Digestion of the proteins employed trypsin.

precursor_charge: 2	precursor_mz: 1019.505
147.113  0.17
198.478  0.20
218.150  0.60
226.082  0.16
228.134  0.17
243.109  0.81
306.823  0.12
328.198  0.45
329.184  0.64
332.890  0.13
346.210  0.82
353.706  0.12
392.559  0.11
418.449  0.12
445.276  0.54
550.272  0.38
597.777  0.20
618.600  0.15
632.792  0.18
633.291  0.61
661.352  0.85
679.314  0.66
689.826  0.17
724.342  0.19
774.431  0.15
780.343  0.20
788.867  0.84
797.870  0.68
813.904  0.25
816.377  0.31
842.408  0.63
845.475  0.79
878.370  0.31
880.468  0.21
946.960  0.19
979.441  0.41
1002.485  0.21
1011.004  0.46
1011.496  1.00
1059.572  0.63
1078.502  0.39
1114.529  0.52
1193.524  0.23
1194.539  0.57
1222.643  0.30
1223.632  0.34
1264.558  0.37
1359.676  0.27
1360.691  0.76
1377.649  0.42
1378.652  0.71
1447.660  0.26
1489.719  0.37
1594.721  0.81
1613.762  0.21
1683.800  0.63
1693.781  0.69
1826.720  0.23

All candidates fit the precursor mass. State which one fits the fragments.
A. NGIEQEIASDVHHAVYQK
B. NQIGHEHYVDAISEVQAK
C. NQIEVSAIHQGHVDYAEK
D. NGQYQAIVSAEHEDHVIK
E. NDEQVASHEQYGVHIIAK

It is B, NQIGHEHYVDAISEVQAK. Tally of matched b and y ions: 1 for A, 20 for B, 3 for C, 1 for D and 2 for E.

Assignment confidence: near certain, 99%
Labelled peaks:
147.11,y1
218.15,y2
346.21,y3
445.28,y4
661.35,y6
774.43,y7
845.48,y8
1059.57,y10
1222.64,y11
1359.68,y12
243.11,b2
550.27,b5
679.31,b6
816.38,b7
979.44,b8
1078.50,b9
1193.52,b10
1264.56,b11
632.79,b11 2+
1377.65,b12
329.18,y3-NH3
226.08,b2-NH3
1447.66,b13-NH3
724.34,b13-NH3 2+
788.87,b14-NH3 2+
328.20,a3
1011.00,precursor-NH3 2+
228.13,int. VQ